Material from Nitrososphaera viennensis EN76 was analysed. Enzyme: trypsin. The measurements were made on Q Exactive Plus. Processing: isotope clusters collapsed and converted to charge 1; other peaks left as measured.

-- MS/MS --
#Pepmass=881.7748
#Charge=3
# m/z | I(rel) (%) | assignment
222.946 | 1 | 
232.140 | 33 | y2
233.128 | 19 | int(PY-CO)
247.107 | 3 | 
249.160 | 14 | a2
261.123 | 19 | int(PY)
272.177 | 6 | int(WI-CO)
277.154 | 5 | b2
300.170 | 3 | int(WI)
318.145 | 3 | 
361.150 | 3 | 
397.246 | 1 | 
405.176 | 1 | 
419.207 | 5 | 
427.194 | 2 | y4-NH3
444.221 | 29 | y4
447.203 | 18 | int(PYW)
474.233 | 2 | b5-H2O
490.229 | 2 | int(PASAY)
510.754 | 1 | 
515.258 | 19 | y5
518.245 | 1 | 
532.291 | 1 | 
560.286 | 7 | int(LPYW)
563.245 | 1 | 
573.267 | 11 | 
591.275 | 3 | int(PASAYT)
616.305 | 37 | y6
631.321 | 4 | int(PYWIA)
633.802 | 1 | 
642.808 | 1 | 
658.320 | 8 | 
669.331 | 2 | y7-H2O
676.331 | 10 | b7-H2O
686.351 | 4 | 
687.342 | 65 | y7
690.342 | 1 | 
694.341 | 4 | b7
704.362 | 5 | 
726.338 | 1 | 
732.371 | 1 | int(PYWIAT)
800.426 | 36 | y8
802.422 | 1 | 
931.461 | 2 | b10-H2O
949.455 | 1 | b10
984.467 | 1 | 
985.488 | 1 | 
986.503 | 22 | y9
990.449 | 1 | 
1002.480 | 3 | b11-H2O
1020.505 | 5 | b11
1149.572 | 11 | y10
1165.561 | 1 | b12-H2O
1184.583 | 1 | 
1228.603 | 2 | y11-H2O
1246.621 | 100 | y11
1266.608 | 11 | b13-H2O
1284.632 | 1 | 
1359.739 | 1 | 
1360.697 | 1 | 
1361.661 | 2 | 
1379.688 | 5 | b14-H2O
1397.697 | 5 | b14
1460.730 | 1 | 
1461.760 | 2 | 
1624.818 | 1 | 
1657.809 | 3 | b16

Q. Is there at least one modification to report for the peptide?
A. None to report.

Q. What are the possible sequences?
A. IYGGTTTPASAYTLPYWIATAPDGR - confident

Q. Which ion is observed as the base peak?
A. At m/z 1246.621 the ion is y11, which denotes the last 11 residues (PYWIATAPDGR), charge 1+.

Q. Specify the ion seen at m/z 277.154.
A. The ion b2 gives the peak at m/z 277.154; it corresponds to the first 2 residues (IY), charge 1+.

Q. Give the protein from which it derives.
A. Putative streptogramin lyase (NVIE_003330, A0A060HCR5), residues 337 to 361.

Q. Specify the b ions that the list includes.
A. b2, b7, b10, b11, b14 and b16.